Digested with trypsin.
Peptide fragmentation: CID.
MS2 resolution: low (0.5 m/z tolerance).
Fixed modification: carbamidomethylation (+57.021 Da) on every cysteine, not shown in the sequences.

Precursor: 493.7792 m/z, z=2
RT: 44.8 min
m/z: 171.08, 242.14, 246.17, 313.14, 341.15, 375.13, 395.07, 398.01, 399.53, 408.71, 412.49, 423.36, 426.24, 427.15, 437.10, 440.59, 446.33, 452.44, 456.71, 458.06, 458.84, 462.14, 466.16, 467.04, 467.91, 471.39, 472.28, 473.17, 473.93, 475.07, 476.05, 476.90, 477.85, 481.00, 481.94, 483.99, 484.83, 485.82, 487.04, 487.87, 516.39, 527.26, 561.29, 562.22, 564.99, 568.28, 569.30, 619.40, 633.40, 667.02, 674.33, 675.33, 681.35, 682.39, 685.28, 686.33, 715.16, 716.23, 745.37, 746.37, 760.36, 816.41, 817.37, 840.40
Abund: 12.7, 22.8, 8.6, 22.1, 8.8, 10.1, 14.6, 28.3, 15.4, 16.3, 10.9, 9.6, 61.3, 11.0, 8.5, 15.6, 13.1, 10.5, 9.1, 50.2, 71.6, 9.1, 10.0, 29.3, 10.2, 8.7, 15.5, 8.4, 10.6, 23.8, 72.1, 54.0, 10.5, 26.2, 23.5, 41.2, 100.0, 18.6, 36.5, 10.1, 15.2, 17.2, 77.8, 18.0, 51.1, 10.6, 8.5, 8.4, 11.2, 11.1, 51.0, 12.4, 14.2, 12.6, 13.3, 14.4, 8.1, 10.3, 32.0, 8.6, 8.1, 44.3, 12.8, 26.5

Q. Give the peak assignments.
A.
  246.17 y2
  375.13 y3
  561.29 y5
  674.33 y6
  745.37 y7
  816.41 y8
  408.71 y8++
  171.08 b2
  242.14 b3
  313.14 b4
  426.24 b5
  840.40 b9
  484.83 parent-H2O++
  427.15 b5 isotope
  562.22 y5 isotope
  675.33 y6 isotope
  746.37 y7 isotope
  817.37 y8 isotope

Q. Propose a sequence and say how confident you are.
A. GLAAIADEVK (firm, 99%)

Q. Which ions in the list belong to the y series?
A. y2, y3, y5, y6, y7 and y8.

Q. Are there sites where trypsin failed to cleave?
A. Missed sites: 0.

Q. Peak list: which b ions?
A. b2, b3, b4, b5 and b9.

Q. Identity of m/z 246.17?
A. mz=246.17; ion=y2; description=the last 2 residues (VK), charge 1+